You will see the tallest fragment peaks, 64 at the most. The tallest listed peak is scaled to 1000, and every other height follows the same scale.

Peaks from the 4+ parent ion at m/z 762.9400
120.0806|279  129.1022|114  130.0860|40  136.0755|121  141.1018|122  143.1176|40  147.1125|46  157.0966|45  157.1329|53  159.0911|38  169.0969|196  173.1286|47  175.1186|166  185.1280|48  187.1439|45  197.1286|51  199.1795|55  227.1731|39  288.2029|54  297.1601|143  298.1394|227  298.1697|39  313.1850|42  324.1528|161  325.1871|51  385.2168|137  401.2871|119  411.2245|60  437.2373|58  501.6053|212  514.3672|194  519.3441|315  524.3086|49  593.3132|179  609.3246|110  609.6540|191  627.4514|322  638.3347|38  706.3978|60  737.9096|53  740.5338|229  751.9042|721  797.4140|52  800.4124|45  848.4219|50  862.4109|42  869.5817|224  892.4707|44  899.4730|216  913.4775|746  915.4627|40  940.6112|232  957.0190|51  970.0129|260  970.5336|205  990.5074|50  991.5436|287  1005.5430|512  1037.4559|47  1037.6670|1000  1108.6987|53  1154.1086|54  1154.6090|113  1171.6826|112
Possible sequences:
1) (+42.01)-LDAHLPLLC(+57.02)RLC(+57.02)PPELAPAELLLLLR (90%)
Modifications: acetylation on the N-terminus, carbamidomethylation on C9 and carbamidomethylation on C12
Formula: C139H234N36O36S2
Bonds covered: 11 of 25
Species: Homo sapiens
Neutral mass: 3047.731 Da
Residues whose order the peaks leave open: L1-R10, L11-L16
Fragment ions: 175.1186 y1+, 288.2029 y2+, 298.1394 int PAE, 324.1528 b3-H2O+, 401.2871 y3+, 411.2245 b10+++, 437.2373 int PPEL, 514.3672 y4+, 519.3441 y9++, 524.3086 int PAELL, 627.4514 y5+, 740.5338 y6+, 869.5817 y7+, 940.6112 y8+, 1037.6670 y9+, 1108.6987 y10+, 1171.6826 y20-H2O++

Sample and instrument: The sample was obtained from Homo sapiens. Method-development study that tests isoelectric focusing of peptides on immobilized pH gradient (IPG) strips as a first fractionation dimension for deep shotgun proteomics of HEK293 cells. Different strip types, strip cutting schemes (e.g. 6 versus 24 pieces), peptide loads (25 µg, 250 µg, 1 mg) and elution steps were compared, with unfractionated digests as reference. Experimental condition: run type: fraction series; strain: HEK293; material: cells; dose: 1 mg peptide; fraction: 04. Digestion was done with trypsin. Ions fragmented via HCD.